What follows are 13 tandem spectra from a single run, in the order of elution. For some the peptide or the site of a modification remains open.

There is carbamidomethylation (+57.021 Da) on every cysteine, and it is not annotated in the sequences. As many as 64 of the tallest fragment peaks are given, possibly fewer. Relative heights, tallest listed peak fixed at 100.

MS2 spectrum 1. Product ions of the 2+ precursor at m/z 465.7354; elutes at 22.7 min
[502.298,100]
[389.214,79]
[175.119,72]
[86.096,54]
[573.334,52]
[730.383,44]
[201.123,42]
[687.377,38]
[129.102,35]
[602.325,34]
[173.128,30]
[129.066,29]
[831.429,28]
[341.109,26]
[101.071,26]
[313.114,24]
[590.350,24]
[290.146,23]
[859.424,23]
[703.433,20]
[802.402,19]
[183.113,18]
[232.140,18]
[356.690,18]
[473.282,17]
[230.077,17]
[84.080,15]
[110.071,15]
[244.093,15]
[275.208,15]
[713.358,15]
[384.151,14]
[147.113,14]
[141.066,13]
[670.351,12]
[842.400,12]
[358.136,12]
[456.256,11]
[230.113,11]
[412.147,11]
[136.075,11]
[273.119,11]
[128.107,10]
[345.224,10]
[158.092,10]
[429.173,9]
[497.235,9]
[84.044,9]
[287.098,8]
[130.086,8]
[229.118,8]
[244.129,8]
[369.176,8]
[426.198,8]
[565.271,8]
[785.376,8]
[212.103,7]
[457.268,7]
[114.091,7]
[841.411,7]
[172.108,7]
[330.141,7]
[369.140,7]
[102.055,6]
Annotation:
175.119,y1 +R
290.146,y2 +D
389.214,y3 +V
502.298,y4 +L
573.334,y5 +A
687.377,y6 +N
802.402,y7 +D
859.424,y8 +G
129.066,b2 +AG
244.093,b3 +D
358.136,b4 +N
429.173,b5 +A
158.092,y1-NH3
273.119,y2-NH3
670.351,y6-NH3
785.376,y7-NH3
841.411,y8-H2O
842.400,y8-NH3
341.109,b4-NH3
412.147,b5-NH3
101.071,a2
330.141,a4
230.077,int. DN
287.098,int. GDN
86.096,Imm-L/I
Rank 1: AGDNALVDR
Match probability: 99%
Next best: nothing close
Mods: none; Chemical formula: C37H63N13O15; Intensity explained: 52%; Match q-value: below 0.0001; Precursor neutral mass: 929.456 Da; Residues the ladder does not order: none

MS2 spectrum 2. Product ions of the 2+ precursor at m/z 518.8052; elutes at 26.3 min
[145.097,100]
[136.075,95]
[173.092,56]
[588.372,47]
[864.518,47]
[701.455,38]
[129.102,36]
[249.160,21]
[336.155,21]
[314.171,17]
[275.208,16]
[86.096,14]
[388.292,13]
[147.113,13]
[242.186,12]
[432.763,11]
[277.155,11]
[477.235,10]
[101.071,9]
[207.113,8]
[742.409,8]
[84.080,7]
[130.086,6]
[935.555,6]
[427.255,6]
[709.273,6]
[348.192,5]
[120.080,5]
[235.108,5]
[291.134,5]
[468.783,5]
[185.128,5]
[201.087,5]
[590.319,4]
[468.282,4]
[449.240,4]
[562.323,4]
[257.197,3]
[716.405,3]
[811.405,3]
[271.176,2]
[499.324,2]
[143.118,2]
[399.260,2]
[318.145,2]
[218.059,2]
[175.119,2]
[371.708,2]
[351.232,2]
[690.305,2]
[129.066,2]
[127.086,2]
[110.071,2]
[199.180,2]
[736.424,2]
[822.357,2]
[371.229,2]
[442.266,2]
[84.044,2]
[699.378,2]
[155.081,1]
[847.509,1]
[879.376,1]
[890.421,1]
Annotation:
147.113,y1 +K
275.208,y2 +K
388.292,y3 +L
588.372,y5 +AE
701.455,y6 +L
351.232,y6²⁺
864.518,y7 +Y
432.763,y7²⁺
935.555,y8 +A
468.282,y8²⁺
173.092,b2 +TA
336.155,b3 +Y
449.240,b4 +L
129.102,y1-H2O
130.086,y1-NH3
257.197,y2-H2O
499.324,y4-H2O
155.081,b2-H2O
318.145,b3-H2O
145.097,a2
185.128,int. LA
201.087,int. AE
207.113,int. AY-CO
235.108,int. AY
242.186,int. LK
249.160,int. YL-CO
277.155,int. YL
314.171,int. LAE
348.192,int. AYL
371.229,int. ELK
427.255,int. LAEL
442.266,int. AELK
477.235,int. YLAE
84.044,Imm-E-H2O
84.080,Imm-K-NH3
86.096,Imm-L/I
136.075,Imm-Y
468.783,y8²⁺ iso1
Rank 1: TAYLAELKK
Match probability: 99%
Next best: nothing close
Mods: none; Chemical formula: C48H81N11O14; Intensity explained: 89%; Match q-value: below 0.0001; Precursor neutral mass: 1035.596 Da; Residues the ladder does not order: A5-E6

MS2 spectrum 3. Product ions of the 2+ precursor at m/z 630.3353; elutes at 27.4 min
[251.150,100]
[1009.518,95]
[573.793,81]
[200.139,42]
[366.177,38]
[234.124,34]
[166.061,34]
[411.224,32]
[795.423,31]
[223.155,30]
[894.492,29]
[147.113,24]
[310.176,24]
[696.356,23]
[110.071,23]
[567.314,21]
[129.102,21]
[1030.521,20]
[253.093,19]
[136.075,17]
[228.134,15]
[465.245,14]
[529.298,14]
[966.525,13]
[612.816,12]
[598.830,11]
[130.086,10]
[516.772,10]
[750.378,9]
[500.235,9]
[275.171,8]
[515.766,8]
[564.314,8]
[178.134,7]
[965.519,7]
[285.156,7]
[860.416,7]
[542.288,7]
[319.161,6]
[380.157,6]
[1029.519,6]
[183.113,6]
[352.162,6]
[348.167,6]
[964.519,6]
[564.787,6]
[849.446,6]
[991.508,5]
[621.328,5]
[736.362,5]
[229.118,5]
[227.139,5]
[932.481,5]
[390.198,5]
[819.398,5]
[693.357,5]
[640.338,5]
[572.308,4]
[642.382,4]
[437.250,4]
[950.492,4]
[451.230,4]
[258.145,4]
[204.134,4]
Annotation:
147.113,y1 +K
310.176,y2 +Y
411.224,y3 +T
567.314,y5 +GV
696.356,y6 +E
795.423,y7 +V
894.492,y8 +V
1009.518,y9 +D
573.793,y10²⁺ +H
251.150,b2 +LH
366.177,b3 +D
465.245,b4 +V
564.314,b5 +V
693.357,b6 +E
750.378,b7 +G
849.446,b8 +V
950.492,b9 +T
129.102,y1-H2O
130.086,y1-NH3
991.508,y9-H2O
564.787,y10-H2O²⁺
348.167,b3-H2O
932.481,b9-H2O
223.155,a2
437.250,a4
621.328,precursor-H2O²⁺
229.118,int. VE
253.093,int. HD
258.145,int. GVT
352.162,int. HDV
451.230,int. HDVV
110.071,Imm-H
136.075,Imm-Y
Rank 1: LHDVVEGVTYK
Match probability: 99%
Next best: nothing close
Mods: none; Chemical formula: C57H90N14O18; Intensity explained: 68%; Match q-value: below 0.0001; Precursor neutral mass: 1258.656 Da; Residues the ladder does not order: none

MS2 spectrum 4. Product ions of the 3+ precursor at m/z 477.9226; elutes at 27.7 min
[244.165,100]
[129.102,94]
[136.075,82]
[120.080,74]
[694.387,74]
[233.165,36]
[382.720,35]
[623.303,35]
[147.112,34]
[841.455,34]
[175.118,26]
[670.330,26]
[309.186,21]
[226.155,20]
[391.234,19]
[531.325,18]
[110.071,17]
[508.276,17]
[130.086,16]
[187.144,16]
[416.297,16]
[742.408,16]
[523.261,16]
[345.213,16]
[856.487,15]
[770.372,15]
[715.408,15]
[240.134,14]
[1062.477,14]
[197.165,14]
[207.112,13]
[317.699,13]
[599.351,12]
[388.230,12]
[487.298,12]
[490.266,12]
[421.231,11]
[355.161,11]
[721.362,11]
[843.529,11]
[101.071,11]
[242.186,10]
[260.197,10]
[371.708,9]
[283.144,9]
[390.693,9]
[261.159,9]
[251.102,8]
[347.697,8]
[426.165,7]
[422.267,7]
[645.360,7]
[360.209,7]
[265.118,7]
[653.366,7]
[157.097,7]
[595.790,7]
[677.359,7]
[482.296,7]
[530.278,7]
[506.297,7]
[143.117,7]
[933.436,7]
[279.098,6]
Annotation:
147.112,y1 +K
244.165,y2 +P
345.213,y3 +T
508.276,y4 +Y
623.303,y5 +D
770.372,y6 +F
933.436,y7 +Y
1062.477,y8 +E
595.790,y9²⁺ +K
242.186,b2 +KI
129.102,y1-H2O
130.086,y1-NH3
226.155,y2-H2O
490.266,y4-H2O
482.296,b4-NH3
645.360,b5-NH3
426.165,int. YFD
120.080,Imm-F
136.075,Imm-Y
Rank 1: KIKEYFDYTPK
Match probability: 99%
Next best: nothing close
Mods: none; Chemical formula: C69H102N14O19; Intensity explained: 46%; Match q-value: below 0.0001; Precursor neutral mass: 1430.746 Da; Residues the ladder does not order: K1-I2

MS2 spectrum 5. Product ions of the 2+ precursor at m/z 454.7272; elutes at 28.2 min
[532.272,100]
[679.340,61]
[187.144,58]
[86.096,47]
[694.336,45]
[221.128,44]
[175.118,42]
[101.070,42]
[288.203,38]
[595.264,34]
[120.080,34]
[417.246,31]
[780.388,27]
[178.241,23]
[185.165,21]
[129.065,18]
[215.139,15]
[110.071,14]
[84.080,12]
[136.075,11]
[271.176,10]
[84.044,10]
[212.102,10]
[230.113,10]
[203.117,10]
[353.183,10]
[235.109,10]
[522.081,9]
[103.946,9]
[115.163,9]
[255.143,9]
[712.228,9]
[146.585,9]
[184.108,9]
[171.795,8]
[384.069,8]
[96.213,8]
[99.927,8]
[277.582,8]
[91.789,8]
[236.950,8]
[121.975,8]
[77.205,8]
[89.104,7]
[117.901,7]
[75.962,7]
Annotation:
175.118,y1 +R
288.203,y2 +I
417.246,y3 +E
532.272,y4 +D
679.340,y5 +F
780.388,y6 +T
129.065,b2 +GA
230.113,b3 +T
271.176,y2-NH3
212.102,b3-H2O
101.070,a2
84.044,Imm-E-H2O
86.096,Imm-L/I
120.080,Imm-F
Rank 1: GATFDEIR
Match probability: 99%
Next best: nothing close
Mods: none; Chemical formula: C39H61N11O14; Intensity explained: 51%; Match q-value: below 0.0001; Precursor neutral mass: 907.440 Da; Residues the ladder does not order: G1-A2

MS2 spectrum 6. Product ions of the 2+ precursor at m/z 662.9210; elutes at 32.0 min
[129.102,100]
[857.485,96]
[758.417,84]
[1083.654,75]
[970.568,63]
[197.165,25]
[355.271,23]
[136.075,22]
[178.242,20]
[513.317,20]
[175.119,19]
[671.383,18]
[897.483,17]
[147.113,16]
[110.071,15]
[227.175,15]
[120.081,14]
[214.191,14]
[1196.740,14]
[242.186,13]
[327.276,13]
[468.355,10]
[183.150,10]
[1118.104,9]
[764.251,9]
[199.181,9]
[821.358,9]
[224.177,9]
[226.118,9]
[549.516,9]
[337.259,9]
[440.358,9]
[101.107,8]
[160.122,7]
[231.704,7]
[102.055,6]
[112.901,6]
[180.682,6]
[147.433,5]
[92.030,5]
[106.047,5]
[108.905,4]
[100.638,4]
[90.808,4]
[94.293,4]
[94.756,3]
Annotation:
175.119,y1 +R
513.317,y4 +PQI
671.383,y6 +SA
758.417,y7 +S
857.485,y8 +V
970.568,y9 +I
1083.654,y10 +I
1196.740,y11 +I
242.186,b2 +KI
355.271,b3 +I
468.355,b4 +I
224.177,b2-H2O
337.259,b3-H2O
101.107,a1
214.191,a2
327.276,a3
440.358,a4
199.181,int. II-CO
226.118,int. PQ
227.175,int. II
Rank 1: KIIIVSSAPQIR
Match probability: 99%
Next best: nothing close
Mods: none; Chemical formula: C60H109N17O16; Intensity explained: 61%; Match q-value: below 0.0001; Precursor neutral mass: 1323.827 Da; Residues the ladder does not order: S7-A8, P9-I11

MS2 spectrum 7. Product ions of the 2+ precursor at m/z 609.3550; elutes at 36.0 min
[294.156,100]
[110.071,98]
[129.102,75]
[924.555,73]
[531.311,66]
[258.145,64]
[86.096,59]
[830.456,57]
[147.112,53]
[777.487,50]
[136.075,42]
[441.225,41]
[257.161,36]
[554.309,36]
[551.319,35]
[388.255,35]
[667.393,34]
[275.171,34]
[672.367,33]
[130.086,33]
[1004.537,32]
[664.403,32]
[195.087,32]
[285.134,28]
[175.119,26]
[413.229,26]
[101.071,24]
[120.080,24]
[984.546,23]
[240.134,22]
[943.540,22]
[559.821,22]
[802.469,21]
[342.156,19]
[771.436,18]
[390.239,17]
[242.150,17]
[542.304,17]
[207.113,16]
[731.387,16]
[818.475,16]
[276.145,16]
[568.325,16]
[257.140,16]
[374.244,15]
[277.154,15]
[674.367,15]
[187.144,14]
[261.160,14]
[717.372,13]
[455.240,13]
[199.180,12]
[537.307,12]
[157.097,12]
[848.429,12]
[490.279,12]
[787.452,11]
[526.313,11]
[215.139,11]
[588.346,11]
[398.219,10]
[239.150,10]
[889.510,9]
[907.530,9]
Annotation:
147.112,y1 +K
275.171,y2 +Q
388.255,y3 +L
551.319,y4 +Y
664.403,y5 +L
777.487,y6 +I
924.555,y7 +F
531.311,y8²⁺ +H
559.821,y9²⁺ +G
157.097,b2 +VG
294.156,b3 +H
441.225,b4 +F
554.309,b5 +I
667.393,b6 +L
830.456,b7 +Y
943.540,b8 +L
130.086,y1-NH3
257.161,y2-H2O
258.145,y2-NH3
907.530,y7-NH3
276.145,b3-H2O
129.102,a2
413.229,a4
526.313,a5
195.087,int. GH
242.150,int. LQ
257.140,int. HF-CO
261.160,int. FI
277.154,int. LY
285.134,int. HF
342.156,int. GHF
374.244,int. FIL
390.239,int. ILY
398.219,int. HFI
455.240,int. GHFI
537.307,int. FILY
86.096,Imm-L/I
101.071,Imm-Q
110.071,Imm-H
120.080,Imm-F
136.075,Imm-Y
Rank 1: VGHFILYLQK
Match probability: 99%
Next best: nothing close
Mods: none; Chemical formula: C60H92N14O13; Intensity explained: 79%; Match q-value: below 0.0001; Precursor neutral mass: 1216.695 Da; Residues the ladder does not order: none

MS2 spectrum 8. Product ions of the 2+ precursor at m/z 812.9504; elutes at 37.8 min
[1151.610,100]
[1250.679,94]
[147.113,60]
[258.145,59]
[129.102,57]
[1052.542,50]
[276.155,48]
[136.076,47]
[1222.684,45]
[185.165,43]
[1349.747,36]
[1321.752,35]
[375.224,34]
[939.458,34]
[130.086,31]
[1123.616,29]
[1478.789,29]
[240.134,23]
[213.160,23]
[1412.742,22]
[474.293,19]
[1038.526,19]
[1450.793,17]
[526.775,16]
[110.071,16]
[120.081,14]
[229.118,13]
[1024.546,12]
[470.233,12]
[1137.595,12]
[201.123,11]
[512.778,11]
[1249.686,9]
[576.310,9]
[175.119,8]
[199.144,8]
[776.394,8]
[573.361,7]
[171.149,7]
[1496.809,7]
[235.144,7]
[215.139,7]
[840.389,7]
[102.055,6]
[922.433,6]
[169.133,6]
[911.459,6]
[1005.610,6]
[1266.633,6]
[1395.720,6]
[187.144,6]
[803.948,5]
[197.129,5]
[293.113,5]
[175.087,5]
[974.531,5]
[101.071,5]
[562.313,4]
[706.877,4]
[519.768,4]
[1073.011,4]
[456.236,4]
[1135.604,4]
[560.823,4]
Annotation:
147.113,y1 +K
276.155,y2 +E
375.224,y3 +V
474.293,y4 +V
573.361,y5 +V
1005.610,y8 +RYL
560.823,y9²⁺ +D
1249.686,y10 +E
1412.742,y11 +Y
706.877,y11²⁺
213.160,b2 +LV
776.394,b6
939.458,b7 +Y
470.233,b7²⁺
1052.542,b8 +L
526.775,b8²⁺
1151.610,b9 +V
576.310,b9²⁺
1250.679,b10 +V
1349.747,b11 +V
1478.789,b12 +E
129.102,y1-H2O
130.086,y1-NH3
258.145,y2-H2O
1395.720,y11-NH3
922.433,b7-NH3
185.165,a2
911.459,a7
1024.546,a8
1123.616,a9
1222.684,a10
1321.752,a11
1450.793,a12
803.948,precursor-H2O²⁺
171.149,int. VV-CO
199.144,int. VV
201.123,int. VE-CO
229.118,int. VE
293.113,int. YE
102.055,Imm-E
136.076,Imm-Y
Rank 1: LVYEDRYLVVVEK
Match probability: 99%
Next best: nothing close
Mods: none; Chemical formula: C76H121N17O22; Intensity explained: 85%; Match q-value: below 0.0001; Precursor neutral mass: 1623.886 Da; Residues the ladder does not order: L1-V2

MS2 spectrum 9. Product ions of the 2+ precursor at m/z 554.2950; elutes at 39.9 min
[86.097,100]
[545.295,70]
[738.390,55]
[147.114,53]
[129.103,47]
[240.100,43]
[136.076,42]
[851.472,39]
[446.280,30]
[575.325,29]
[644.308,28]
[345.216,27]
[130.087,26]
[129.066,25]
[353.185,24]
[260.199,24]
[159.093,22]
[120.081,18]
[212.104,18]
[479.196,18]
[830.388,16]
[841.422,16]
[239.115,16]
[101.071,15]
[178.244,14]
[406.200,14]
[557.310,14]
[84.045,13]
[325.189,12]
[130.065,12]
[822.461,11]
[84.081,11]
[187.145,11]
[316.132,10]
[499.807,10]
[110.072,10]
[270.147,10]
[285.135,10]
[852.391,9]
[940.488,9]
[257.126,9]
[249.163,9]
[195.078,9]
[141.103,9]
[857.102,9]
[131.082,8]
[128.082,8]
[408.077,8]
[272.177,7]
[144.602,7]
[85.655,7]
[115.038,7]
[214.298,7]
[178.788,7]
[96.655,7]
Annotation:
147.114,y1 +K
260.199,y2 +L
446.280,y3 +W
575.325,y4 +E
738.390,y5 +Y
851.472,y6 +L
257.126,b2 +QQ
129.103,y1-H2O
130.087,y1-NH3
557.310,y4-H2O
239.115,b2-H2O
240.100,b2-NH3
353.185,b3-NH3
644.308,b5-H2O
830.388,b6-H2O
101.071,a1
545.295,precursor-H2O²⁺
316.132,int. EW
406.200,int. LYE
479.196,int. YEW
84.045,Imm-E-H2O
84.081,Imm-K-NH3
86.097,Imm-L/I
136.076,Imm-Y
159.093,Imm-W
Rank 1: QQLYEWLK
Match probability: 99%
Next best: nothing close
Mods: none; Chemical formula: C53H78N12O14; Intensity explained: 70%; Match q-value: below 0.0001; Precursor neutral mass: 1106.575 Da; Residues the ladder does not order: none

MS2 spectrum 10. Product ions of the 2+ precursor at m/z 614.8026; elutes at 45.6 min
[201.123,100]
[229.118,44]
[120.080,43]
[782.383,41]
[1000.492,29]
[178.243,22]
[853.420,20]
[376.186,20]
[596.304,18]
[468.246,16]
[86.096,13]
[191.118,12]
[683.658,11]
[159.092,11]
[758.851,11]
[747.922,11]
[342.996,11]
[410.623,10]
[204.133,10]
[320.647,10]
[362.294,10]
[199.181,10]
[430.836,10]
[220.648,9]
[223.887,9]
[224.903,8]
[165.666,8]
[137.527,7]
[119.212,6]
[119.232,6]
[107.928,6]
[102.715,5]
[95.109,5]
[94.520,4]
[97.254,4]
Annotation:
204.133,y2 +GK
468.246,y4 +YT
596.304,y5 +Q
782.383,y6 +W
853.420,y7 +A
1000.492,y8 +F
229.118,b2 +DI
376.186,b3 +F
201.123,a2
86.096,Imm-L/I
120.080,Imm-F
159.092,Imm-W
Rank 1: DIFAWQYTGK
Match probability: 99%
Next best: nothing close
Mods: none; Chemical formula: C59H81N13O16; Intensity explained: 64%; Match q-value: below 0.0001; Precursor neutral mass: 1227.591 Da; Residues the ladder does not order: D1-I2, Y7-T8, G9-K10

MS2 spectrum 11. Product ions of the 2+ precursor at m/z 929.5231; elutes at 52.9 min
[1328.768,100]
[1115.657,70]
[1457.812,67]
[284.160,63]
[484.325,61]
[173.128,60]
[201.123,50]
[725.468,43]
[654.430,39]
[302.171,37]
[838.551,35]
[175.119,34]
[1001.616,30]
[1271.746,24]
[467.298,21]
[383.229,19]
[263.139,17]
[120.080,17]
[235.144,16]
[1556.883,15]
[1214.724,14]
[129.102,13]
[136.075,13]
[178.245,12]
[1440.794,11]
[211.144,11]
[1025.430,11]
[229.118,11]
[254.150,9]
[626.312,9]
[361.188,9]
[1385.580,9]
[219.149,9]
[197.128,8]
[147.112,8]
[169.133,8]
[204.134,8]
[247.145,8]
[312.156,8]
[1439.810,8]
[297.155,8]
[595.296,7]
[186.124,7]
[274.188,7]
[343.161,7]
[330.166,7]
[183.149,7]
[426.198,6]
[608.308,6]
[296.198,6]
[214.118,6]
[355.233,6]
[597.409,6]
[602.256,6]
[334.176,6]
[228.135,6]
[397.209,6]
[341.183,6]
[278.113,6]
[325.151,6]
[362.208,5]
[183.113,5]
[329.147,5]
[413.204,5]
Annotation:
175.119,y1 +R
274.188,y2 +V
484.325,y4 +PL
597.409,y5 +L
654.430,y6 +G
725.468,y7 +A
838.551,y8 +L
1001.616,y9 +Y
1115.657,y10 +N
1214.724,y11 +V
1271.746,y12 +G
1328.768,y13 +G
1457.812,y14 +E
1556.883,y15 +V
201.123,b2 +SL
302.171,b3 +T
467.298,y4-NH3
1439.810,y14-H2O
1440.794,y14-NH3
183.113,b2-H2O
284.160,b3-H2O
383.229,b4-H2O
626.312,b7-H2O
173.128,a2
183.149,int. LP-CO
186.124,int. VN-CO
211.144,int. LP
214.118,int. VN
229.118,int. VE
278.113,int. NY
312.156,int. TVE-H2O
330.166,int. TVE
343.161,int. VEGG
355.233,int. LAGL
136.075,Imm-Y
Rank 1: SLTVEGGVNYLAGLPLVR
Match probability: 99%
Next best: nothing close
Mods: none; Chemical formula: C84H140N22O25; Intensity explained: 79%; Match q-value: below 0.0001; Precursor neutral mass: 1857.032 Da; Residues the ladder does not order: S1-L2, P15-L16
Looks chimeric with: VYVLSCIAEDDSWFR, charge 2, m/z 930.43; its peaks: b2 263.139, b3 362.208, y4 595.296, y8 1025.430, y11 1385.580

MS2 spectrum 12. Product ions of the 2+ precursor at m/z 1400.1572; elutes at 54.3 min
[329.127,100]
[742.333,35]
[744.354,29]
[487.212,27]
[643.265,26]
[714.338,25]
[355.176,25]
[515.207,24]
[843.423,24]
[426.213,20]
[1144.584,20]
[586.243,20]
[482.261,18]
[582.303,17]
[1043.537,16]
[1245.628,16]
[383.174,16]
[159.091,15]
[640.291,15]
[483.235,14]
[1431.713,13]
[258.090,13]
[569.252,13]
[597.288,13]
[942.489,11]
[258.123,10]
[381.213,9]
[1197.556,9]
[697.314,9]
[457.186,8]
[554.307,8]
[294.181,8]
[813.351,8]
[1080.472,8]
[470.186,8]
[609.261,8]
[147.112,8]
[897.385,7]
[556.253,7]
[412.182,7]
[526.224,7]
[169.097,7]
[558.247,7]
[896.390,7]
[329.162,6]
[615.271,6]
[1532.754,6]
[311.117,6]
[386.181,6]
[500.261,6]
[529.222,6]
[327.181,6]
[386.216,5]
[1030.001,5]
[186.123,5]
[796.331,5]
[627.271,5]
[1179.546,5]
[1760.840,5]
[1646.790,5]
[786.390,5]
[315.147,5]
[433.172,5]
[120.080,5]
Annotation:
147.112,y1 +K
294.181,y2 +F
381.213,y3 +S
482.261,y4 +T
597.288,y5 +D
744.354,y6 +F
843.423,y7 +V
942.489,y8 +V
1043.537,y9 +T
1144.584,y10 +T
1245.628,y11 +T
1431.713,y12 +W
1532.754,y13 +T
1646.790,y14 +N
1760.840,y15 +N
258.090,b2 +CP
329.127,b3 +A
515.207,b4 +W
586.243,b5 +A
643.265,b6 +G
742.333,b7 +V
311.117,b3-H2O
487.212,a4
558.247,a5
615.271,a6
714.338,a7
169.097,int. PA
258.123,int. AW
315.147,int. WAG
329.162,int. AWA
355.176,int. PAW
386.181,int. AWAG
412.182,int. PEAN
426.213,int. PAWA
483.235,int. PAWAG
526.224,int. PEANN
582.303,int. PAWAGV
627.271,int. PEANNT
120.080,Imm-F
159.091,Imm-W
Rank 1: CPAWAGVPEANNTWTTTVVFDTSFK
Match probability: 99%
Next best: nothing close
Mods: only the fixed ones; Chemical formula: C127H183N31O39S; Intensity explained: 78%; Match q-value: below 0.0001; Precursor neutral mass: 2798.300 Da; Residues the ladder does not order: C1-P2, P8-A10

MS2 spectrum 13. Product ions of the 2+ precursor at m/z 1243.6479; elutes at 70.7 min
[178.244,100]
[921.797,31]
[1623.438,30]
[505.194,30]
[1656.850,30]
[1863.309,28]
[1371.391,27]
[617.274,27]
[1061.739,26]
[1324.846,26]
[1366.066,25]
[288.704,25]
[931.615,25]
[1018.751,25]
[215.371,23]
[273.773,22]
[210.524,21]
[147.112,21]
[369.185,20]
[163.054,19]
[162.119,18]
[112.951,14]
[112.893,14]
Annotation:
147.112,y1 +K
617.274,y5
1656.850,y15
505.194,b4
Rank 1: EDLM(ox)ILVAELIDKVLSAPEDEK
Match probability: 60%
Next best: nothing close
Precursor neutral mass: 2485.281 Da

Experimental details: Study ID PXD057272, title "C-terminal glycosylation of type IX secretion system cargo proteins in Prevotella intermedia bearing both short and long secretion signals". The specimen is from Prevotella intermedia ATCC 25611 = DSM 20706. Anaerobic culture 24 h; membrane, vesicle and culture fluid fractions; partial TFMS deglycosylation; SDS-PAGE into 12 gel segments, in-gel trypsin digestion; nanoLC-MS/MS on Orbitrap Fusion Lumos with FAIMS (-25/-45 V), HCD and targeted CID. The sample: strain: ATCC 25611; medium: brain-heart infusion and tryptic soy broth with hemin, vitamin K and cysteine; time: 24 h growth. Peptides were generated by digestion with trypsin. Mass spectrometer: Orbitrap Fusion Lumos.